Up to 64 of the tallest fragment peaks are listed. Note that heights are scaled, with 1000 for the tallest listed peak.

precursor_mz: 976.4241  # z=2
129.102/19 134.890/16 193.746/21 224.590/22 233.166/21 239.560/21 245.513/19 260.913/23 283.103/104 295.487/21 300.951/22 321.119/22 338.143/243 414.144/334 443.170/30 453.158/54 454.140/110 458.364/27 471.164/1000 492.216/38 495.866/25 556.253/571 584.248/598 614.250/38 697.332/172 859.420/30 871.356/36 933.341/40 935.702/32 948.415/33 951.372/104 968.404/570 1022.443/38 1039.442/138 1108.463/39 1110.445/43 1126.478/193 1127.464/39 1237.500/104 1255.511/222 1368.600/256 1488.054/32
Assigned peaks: y5 (614.250); y7 +QE (871.356); y8 +P (968.404); y9 +A (1039.442); y10 +S (1126.478); y11 +E (1255.511); y12 +I (1368.600); b3 +(pyro)-QNG (283.103); b4 +M (414.144); b5 +G (471.164); b6 +I (584.248); b7 +I (697.332); y8-NH3 (951.372); y10-H2O (1108.463); y11-H2O (1237.500); b5-H2O (453.158); b5-NH3 (454.140); a5 (443.170); a6 (556.253); PQEH internal (492.216)
Leading candidate: (pyro)-QNGMGIIESAPQEHTNNE
Confidence in the match: confident
Close rivals: none
PTMs: cyclisation to pyroglutamate on the N-terminus; Bonds covered: 10 of 17; Protein's organism: Homo sapiens; Observed mass: 1950.834 Da

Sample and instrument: Species sampled: Homo sapiens. How were the ions fragmented? By HCD.